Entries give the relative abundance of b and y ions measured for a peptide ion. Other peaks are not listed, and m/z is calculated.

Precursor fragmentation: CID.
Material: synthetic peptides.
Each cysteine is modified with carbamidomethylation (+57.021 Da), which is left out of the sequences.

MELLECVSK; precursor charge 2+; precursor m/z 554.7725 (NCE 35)
(234.145,6) [y2]; (247.126,1) [y4^2]; (261.090,44) [b2]; (333.213,2) [y3];
(368.189,1) [y6^2]; (374.174,32) [b3]; (424.731,4) [y7^2]; (487.258,12) [b4];
(489.252,2) [y8^2]; (493.244,15) [y4]; (616.301,5) [b5]; (622.286,44) [y5];
(735.371,49) [y6]; (776.332,1) [b6]; (848.455,100) [y7]; (875.400,5) [b7];
(962.432,5) [b8]; (977.497,12) [y8]

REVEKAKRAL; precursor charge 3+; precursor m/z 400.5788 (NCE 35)
(132.102,1) [y1]; (180.124,1) [y3^2]; (203.139,1) [y2]; (244.171,2) [y4^2];
(257.635,2) [b4^2]; (279.690,31) [y5^2]; (286.151,5) [b2]; (321.682,100) [b5^2];
(343.737,61) [y6^2]; (357.201,49) [b6^2]; (359.240,8) [y3]; (385.219,16) [b3];
(408.259,1) [y7^2]; (421.248,1) [b7^2]; (457.793,7) [y8^2]; (487.335,30) [y4];
(499.299,1) [b8^2]; (514.262,54) [b4]; (522.314,2) [y9^2]; (558.372,45) [y5];
(642.357,15) [b5]; (686.467,2) [y6]; (713.394,1) [b6]; (815.510,1) [y7];
(914.578,1) [y8]

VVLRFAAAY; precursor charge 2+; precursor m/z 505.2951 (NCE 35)
(182.081,44) [y1]; (199.144,9) [b2]; (253.118,22) [y2]; (312.228,1) [b3];
(324.155,12) [y3]; (343.721,1) [b6^2]; (379.240,2) [b7^2]; (395.193,2) [y4];
(406.227,1) [y7^2]; (414.758,29) [b8^2]; (455.761,1) [y8^2]; (468.329,6) [b4];
(542.261,3) [y5]; (615.398,2) [b5]; (686.435,33) [b6]; (698.362,5) [y6];
(757.472,45) [b7]; (811.446,36) [y7]; (828.509,100) [b8]; (910.515,1) [y8]

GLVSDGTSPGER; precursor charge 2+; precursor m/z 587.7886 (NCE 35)
(171.113,2) [b2]; (175.119,2) [y1]; (270.181,22) [b3]; (304.162,1) [y2];
(357.213,13) [b4]; (361.183,4) [y3]; (409.686,1) [y8^2]; (453.202,5) [y9^2];
(458.236,99) [y4]; (472.240,25) [b5]; (502.736,66) [y10^2]; (529.262,9) [b6];
(545.268,61) [y5]; (559.278,2) [y11^2]; (630.309,25) [b7]; (646.315,18) [y6];
(703.337,60) [y7]; (717.341,40) [b8]; (814.394,2) [b9]; (818.364,36) [y8];
(871.416,1) [b10]; (905.396,100) [y9]; (1000.458,5) [b11]; (1004.464,9) [y10]

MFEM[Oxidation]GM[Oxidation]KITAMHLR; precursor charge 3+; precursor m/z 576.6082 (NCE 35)
(175.119,4) [y1]; (213.135,3) [y3^2]; (278.655,3) [y4^2]; (279.116,16) [b2];
(288.203,5) [y2]; (314.173,3) [y5^2]; (364.697,4) [y6^2]; (408.159,12) [b3];
(421.239,16) [y7^2]; (425.262,15) [y3]; (444.177,10) [b7^2]; (485.287,12) [y8^2];
(500.719,11) [b8^2]; (551.242,15) [b9^2]; (556.302,31) [y4]; (558.804,55) [y9^2];
(586.761,3) [b10^2]; (587.315,14) [y10^2]; (612.216,3) [b5]; (627.340,16) [y5];
(652.281,4) [b11^2]; (660.833,20) [y11^2]; (720.811,8) [b12^2]; (725.354,100) [y12^2];
(728.387,27) [y6]; (759.251,7) [b6]; (777.353,11) [b13^2]; (798.888,65) [y13^2];
(841.471,10) [y7]; (887.346,5) [b7]; (969.566,1) [y8]; (1000.430,1) [b8];
(1101.478,1) [b9]; (1172.515,1) [b10]; (1173.623,1) [y10]; (1303.555,1) [b11]

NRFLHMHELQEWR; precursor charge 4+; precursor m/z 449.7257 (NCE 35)
(136.079,1) [b2^2]; (175.119,8) [y1]; (181.103,1) [y2^2]; (209.614,1) [b3^2];
(223.459,1) [b5^3]; (266.156,1) [b4^2]; (267.139,3) [b6^3]; (271.151,2) [b2];
(309.653,8) [y4^2]; (312.826,3) [b7^3]; (333.167,1) [y7^3]; (334.685,13) [b5^2];
(355.840,36) [b8^3]; (361.198,51) [y2]; (366.195,9) [y5^2]; (376.847,2) [y8^3];
(393.534,73) [b9^3]; (400.205,3) [b6^2]; (418.220,11) [b3]; (422.533,9) [y9^3];
(430.717,17) [y6^2]; (436.221,98) [b10^3]; (460.228,2) [y10^3]; (468.735,41) [b7^2];
(479.235,26) [b11^3]; (490.241,77) [y3]; (499.246,1) [y7^2]; (509.250,1) [y11^3];
(531.304,13) [b4]; (533.256,100) [b8^2]; (541.261,3) [b12^3]; (564.766,11) [y8^2];
(589.798,91) [b9^2]; (618.299,63) [y4]; (633.296,9) [y9^2]; (653.827,24) [b10^2];
(668.363,5) [b5]; (718.349,5) [b11^2]; (731.383,4) [y5]; (763.372,1) [y11^2];
(799.403,7) [b6]; (811.388,1) [b12^2]; (841.423,1) [y12^2]; (860.426,1) [y6];
(936.462,1) [b7]; (997.485,1) [y7]; (1178.589,1) [b9]

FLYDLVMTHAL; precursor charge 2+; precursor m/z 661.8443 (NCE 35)
(203.139,4) [y2]; (261.160,21) [b2]; (286.647,1) [y5^2]; (336.181,1) [y6^2];
(340.198,17) [y3]; (424.223,9) [b3]; (441.246,31) [y4]; (539.250,28) [b4];
(560.778,27) [b9^2]; (572.286,81) [y5]; (588.310,9) [y10^2]; (596.297,79) [b10^2];
(652.334,100) [b5]; (671.354,39) [y6]; (751.403,45) [b6]; (784.439,16) [y7];
(882.443,19) [b7]; (899.466,38) [y8]; (983.491,13) [b8]; (1062.529,59) [y9];
(1120.550,17) [b9]; (1175.613,1) [y10]; (1191.587,12) [b10]

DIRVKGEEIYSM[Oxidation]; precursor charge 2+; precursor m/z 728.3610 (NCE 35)
(229.118,1) [b2]; (253.085,17) [y2]; (335.206,5) [b6^2]; (385.219,8) [b3];
(399.727,3) [b7^2]; (416.149,23) [y3]; (464.248,2) [b8^2]; (484.288,7) [b4];
(486.721,1) [y8^2]; (520.790,7) [b9^2]; (529.233,6) [y4]; (536.255,4) [y9^2];
(602.322,15) [b10^2]; (612.383,29) [b5]; (614.306,6) [y10^2]; (645.838,16) [b11^2];
(658.275,4) [y5]; (669.404,8) [b6]; (670.848,100) [y11^2]; (787.318,2) [y6];
(798.447,15) [b7]; (844.339,8) [y7]; (927.489,25) [b8]; (972.434,5) [y8];
(1040.573,58) [b9]; (1071.503,4) [y9]; (1203.637,38) [b10]; (1227.604,1) [y10];
(1290.669,7) [b11]; (1340.688,1) [y11]

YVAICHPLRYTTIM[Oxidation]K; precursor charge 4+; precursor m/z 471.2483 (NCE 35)
(147.113,1) [y1]; (204.120,1) [y3^2]; (263.139,6) [b2]; (294.148,1) [y2];
(305.167,1) [y5^2]; (310.169,1) [y7^3]; (334.176,1) [b3]; (372.679,1) [b6^2];
(380.214,1) [y9^3]; (386.699,1) [y6^2]; (407.232,1) [y3]; (425.222,1) [b10^3];
(425.901,1) [y10^3]; (447.260,1) [b4]; (479.244,2) [y11^3]; (492.587,1) [b12^3];
(508.280,1) [y4]; (516.939,4) [y12^3]; (540.618,100) [y13^3]; (555.797,1) [b9^2];
(569.818,2) [y9^2]; (573.641,8) [y14^3]; (607.291,1) [b5]; (609.328,1) [y5];
(637.329,1) [b10^2]; (638.348,1) [y10^2]; (687.853,1) [b11^2]; (718.363,3) [y11^2];
(738.377,1) [b12^2]; (744.350,1) [b6]; (772.391,1) [y6]; (774.905,1) [y12^2];
(794.919,1) [b13^2]; (810.423,1) [y13^2]; (859.958,1) [y14^2]; (1138.629,1) [y9]

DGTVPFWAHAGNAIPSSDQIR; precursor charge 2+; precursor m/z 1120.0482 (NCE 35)
(373.172,2) [b4]; (416.262,7) [y3]; (470.225,1) [b5]; (531.289,1) [y4];
(570.267,1) [b11^2]; (579.299,1) [y11^2]; (617.293,2) [b6]; (618.321,2) [y5];
(627.289,1) [b12^2]; (683.347,3) [y13^2]; (705.353,2) [y6]; (718.866,1) [y14^2];
(719.349,1) [b14^2]; (802.405,100) [y7]; (803.372,22) [b7]; (811.905,5) [y15^2];
(854.908,1) [b17^2]; (874.409,2) [b8]; (885.440,1) [y16^2]; (912.421,1) [b18^2];
(915.489,12) [y8]; (933.966,74) [y17^2]; (976.450,1) [b19^2]; (983.500,8) [y18^2];
(986.527,8) [y9]; (1011.468,10) [b9]; (1032.992,1) [b20^2]; (1034.024,2) [y19^2];
(1062.535,46) [y20^2]; (1082.505,14) [b10]; (1100.569,4) [y10]; (1139.527,2) [b11];
(1157.591,30) [y11]; (1228.628,25) [y12]; (1253.570,5) [b12]; (1324.607,10) [b13];
(1365.687,29) [y13]; (1436.724,20) [y14]; (1437.691,54) [b14]; (1534.744,1) [b15];
(1621.776,1) [b16]; (1622.803,5) [y15]; (1708.808,1) [b17]; (1769.872,1) [y16];
(1823.835,5) [b18]; (1866.925,9) [y17]; (1951.893,1) [b19]; (1965.993,1) [y18]

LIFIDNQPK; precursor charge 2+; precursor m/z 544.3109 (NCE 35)
(227.175,24) [b2]; (244.166,5) [y2]; (301.151,1) [y5^2]; (372.224,1) [y3];
(374.244,12) [b3]; (431.227,26) [y7^2]; (486.267,6) [y4]; (487.328,9) [b4];
(487.769,9) [y8^2]; (601.294,20) [y5]; (602.355,9) [b5]; (714.378,19) [y6];
(716.398,1) [b6]; (844.456,7) [b7]; (861.446,100) [y7]; (941.509,1) [b8];
(974.531,1) [y8]

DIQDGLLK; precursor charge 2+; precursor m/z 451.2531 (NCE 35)
(147.113,2) [y1]; (229.118,27) [b2]; (260.197,4) [y2]; (273.168,1) [y5^2];
(337.198,8) [y6^2]; (357.177,6) [b3]; (373.281,1) [y3]; (393.740,3) [y7^2];
(430.302,4) [y4]; (472.204,1) [b4]; (529.225,1) [b5]; (545.329,23) [y5];
(642.309,3) [b6]; (673.388,100) [y6]; (755.393,5) [b7]; (786.472,1) [y7]